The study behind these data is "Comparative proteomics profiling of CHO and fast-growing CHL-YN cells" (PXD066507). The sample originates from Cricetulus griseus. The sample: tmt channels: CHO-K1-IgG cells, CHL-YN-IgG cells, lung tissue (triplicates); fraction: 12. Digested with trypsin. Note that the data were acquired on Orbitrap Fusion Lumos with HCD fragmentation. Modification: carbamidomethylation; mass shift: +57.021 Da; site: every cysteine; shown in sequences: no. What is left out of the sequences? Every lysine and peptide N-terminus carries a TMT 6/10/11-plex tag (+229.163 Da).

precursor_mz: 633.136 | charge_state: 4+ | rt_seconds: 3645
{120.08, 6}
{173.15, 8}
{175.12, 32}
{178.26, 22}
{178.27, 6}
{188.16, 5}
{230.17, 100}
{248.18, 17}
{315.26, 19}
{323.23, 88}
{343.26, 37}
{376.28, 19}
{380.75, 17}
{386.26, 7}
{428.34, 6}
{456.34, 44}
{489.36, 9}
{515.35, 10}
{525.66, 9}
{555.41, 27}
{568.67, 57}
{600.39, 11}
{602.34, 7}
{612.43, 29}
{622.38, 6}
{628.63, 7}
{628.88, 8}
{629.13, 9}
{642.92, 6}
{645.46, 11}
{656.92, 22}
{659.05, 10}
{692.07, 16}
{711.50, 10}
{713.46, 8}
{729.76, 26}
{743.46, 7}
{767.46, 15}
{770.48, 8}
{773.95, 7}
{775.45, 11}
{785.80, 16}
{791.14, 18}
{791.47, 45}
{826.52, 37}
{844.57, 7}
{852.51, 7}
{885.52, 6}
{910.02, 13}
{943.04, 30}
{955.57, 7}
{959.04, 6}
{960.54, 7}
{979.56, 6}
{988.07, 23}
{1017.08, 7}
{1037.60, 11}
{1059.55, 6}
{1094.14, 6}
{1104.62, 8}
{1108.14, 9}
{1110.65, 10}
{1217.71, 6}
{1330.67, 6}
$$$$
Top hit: LLVGVDEKLNTEDIKR
Est. probability: 0.99
Other contenders: none
Mods: only the fixed ones
Formula: C104[13C]12H200N25[15N]3O33
Monoisotopic mass: 2528.5146 Da
Share of listed intensity explained: 75%
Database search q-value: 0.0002
Precursor neutral mass: 2528.515 Da
Order not shown by the fragments: T11-E12, I14-K15
Fragment matches: y1+ (175.12); cleaved tag (230.17); a1+ (315.26); y3++ (323.23); b1+ (343.26); y4++ (380.75); a2+ (428.34); b2+ (456.34); y2-NH3+ (515.35); y9+++ (525.66); b3+ (555.41); y10+++ (568.67); internal EKL (600.39); internal DEK (602.34); b4+ (612.43); parent-H2O++++ (628.63); parent-NH3++++ (628.88); parent-NH3++++ 13C (629.13); y3+ (645.46); b8++ (656.92); y13+++ (659.05); y14+++ (692.07); b5+ (711.50); b9++ (713.46); y15+++ (729.76); y4-NH3+ (743.46); b10++ (770.48); b15+++ (785.80); b6+ (826.52); y10++ (852.51); b12++ (885.52); y11++ (910.02); b13++ (943.04); b7+ (955.57); y13-NH3++ (979.56); y13++ (988.07); y14++ (1037.60); y15++ (1094.14); y7+ (1104.62); y8+ (1217.71)